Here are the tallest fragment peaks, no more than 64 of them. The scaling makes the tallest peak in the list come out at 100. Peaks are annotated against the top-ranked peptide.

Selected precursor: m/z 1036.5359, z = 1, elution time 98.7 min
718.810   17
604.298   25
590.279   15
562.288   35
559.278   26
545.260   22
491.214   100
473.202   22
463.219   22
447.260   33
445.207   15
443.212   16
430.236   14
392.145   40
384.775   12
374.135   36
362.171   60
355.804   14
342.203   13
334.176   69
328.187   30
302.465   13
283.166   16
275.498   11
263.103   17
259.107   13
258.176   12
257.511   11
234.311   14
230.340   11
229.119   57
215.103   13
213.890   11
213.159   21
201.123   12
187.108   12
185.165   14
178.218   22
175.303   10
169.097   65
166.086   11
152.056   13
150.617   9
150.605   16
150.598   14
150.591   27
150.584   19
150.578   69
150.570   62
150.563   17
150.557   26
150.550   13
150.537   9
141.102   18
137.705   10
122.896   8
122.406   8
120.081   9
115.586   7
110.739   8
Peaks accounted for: {"y(1)": 166.086, "y(3)": 334.176, "y(4)": 447.260, "b(2)": 229.119, "b(4)": 491.214, "b(5)": 590.279, "b(4)-18": 473.202, "a(2)": 201.123, "a(4)": 463.219, "a(5)": 562.288, "int(DVL)": 328.187, "int(FDV)": 362.171, "int(EFD-18)": 374.135, "int(EFD)": 392.145, "immonium F": 120.081}
Best hit: VEFDVLPAF [very strong, 99%]
Formula: C51H73N9O14
Precursor error: +0.9 ppm
Intensity explained: 40%
Bond coverage: 5 of 8
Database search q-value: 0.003
Source protein: 2'-5'-oligoadenylate synthase 1 (OAS1, P00973)
Protein's organism: Homo sapiens
Observed mass: 1035.529 Da
Residues whose order the peaks leave open: V1-E2, F3-D4, P7-A8

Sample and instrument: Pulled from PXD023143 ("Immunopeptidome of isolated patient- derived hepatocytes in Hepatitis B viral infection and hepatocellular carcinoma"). The biological source of the sample is Homo sapiens. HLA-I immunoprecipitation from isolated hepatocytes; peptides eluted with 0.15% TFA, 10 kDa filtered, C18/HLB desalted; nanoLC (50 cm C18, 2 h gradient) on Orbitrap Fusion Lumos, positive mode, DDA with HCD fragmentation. No enzymatic digestion preceded the measurement of these peptides. The measurements used Orbitrap Fusion Lumos as the mass spectrometer and HCD for fragmentation.